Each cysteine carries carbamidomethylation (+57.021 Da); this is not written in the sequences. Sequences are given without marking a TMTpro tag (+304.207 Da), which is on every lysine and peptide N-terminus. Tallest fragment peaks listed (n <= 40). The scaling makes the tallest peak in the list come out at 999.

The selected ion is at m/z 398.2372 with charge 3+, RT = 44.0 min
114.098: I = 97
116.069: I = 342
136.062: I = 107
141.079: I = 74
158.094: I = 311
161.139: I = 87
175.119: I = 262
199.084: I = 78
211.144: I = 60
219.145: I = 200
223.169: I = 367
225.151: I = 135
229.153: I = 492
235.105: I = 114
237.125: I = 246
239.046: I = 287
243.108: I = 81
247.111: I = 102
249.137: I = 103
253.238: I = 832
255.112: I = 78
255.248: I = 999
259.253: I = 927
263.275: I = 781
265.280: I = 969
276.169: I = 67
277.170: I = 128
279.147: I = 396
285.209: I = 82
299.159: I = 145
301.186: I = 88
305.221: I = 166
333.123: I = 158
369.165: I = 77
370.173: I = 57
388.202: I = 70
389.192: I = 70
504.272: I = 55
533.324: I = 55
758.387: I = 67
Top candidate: IDRVETR
Match confidence: fairly high
Molecular formula: C44[13C]7H90N14[15N]2O16; Monoisotopic mass: 1191.6896 Da; Error: +0.1 ppm; Bonds covered: 5 of 6; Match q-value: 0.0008
Annotated peaks:
114.098: I = 97 "n/a"
116.069: I = 342 "n/a"
136.062: I = 107 "n/a"
141.079: I = 74 "n/a"
158.094: I = 311 "y1-NH3"
161.139: I = 87 "n/a"
175.119: I = 262 "y1"
199.084: I = 78 "n/a"
211.144: I = 60 "n/a"
219.145: I = 200 "n/a"
223.169: I = 367 "n/a"
225.151: I = 135 "n/a"
229.153: I = 492 "n/a"
235.105: I = 114 "n/a"
237.125: I = 246 "n/a"
239.046: I = 287 "n/a"
243.108: I = 81 "n/a"
247.111: I = 102 "n/a"
249.137: I = 103 "n/a"
253.238: I = 832 "n/a"
255.112: I = 78 "n/a"
255.248: I = 999 "n/a"
259.253: I = 927 "n/a"
263.275: I = 781 "n/a"
265.280: I = 969 "n/a"
276.169: I = 67 "y2"
277.170: I = 128 "n/a"
279.147: I = 396 "n/a"
285.209: I = 82 "n/a"
299.159: I = 145 "n/a"
301.186: I = 88 "n/a"
305.221: I = 166 "n/a"
333.123: I = 158 "n/a"
369.165: I = 77 "n/a"
370.173: I = 57 "n/a"
388.202: I = 70 "y6^2"
389.192: I = 70 "n/a"
504.272: I = 55 "y4"
533.324: I = 55 "b2"
758.387: I = 67 "y6-NH3"

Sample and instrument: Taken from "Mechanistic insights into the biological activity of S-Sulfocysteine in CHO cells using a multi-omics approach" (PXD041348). The sample analysed here came from Cricetulus griseus. Experimental condition: run type: fraction series; strain: CHO-K1 GS; material: cells; extract: tryptic peptides, high pH reversed-phase fraction; fraction: fraction 3. Enzyme used for proteolysis: trypsin. Recorded on timsTOF Pro.